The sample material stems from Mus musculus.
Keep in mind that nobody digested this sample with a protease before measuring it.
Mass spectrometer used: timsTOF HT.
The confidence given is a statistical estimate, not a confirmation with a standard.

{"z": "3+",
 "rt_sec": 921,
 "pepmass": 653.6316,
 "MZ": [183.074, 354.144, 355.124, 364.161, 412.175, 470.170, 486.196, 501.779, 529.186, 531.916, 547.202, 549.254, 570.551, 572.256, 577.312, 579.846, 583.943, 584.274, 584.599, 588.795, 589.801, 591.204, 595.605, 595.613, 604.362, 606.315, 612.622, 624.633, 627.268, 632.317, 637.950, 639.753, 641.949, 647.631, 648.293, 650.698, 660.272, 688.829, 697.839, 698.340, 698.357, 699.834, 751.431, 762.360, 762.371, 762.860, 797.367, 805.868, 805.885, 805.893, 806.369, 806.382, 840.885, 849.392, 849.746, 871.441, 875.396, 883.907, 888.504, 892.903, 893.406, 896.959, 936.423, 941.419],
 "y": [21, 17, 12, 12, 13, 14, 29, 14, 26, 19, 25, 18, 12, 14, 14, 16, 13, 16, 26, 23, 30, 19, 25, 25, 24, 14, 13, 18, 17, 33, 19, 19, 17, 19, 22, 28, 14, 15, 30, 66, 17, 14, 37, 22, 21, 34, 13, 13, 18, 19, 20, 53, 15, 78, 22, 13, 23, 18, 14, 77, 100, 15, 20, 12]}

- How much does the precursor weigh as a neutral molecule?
  1957.873 Da; that is (m/z − 1.00728) times 3.

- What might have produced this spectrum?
  SSSSSEMSSSGGHFGLKMR
Conf.: 99%

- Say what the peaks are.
  604.362 is y5, 751.431 is y6 +F, 588.795 is y11++, 632.317 is y12++ +S, 697.839 is y13++ +M, 762.360 is y14++ +E, 805.868 is y15++ +S, 849.392 is y16++ +S, 892.903 is y17++ +S, 595.605 is y17+++, 936.423 is y18++ +S, 688.829 is y13-H2O++, 797.367 is y15-NH3++, 840.885 is y16-NH3++, 883.907 is y17-H2O++, 547.202 is b6-H2O, 647.631 is precursor-H2O+++, 762.860 is y14++ M+1, 806.369 is y15++ M+1, 893.406 is y17++ M+1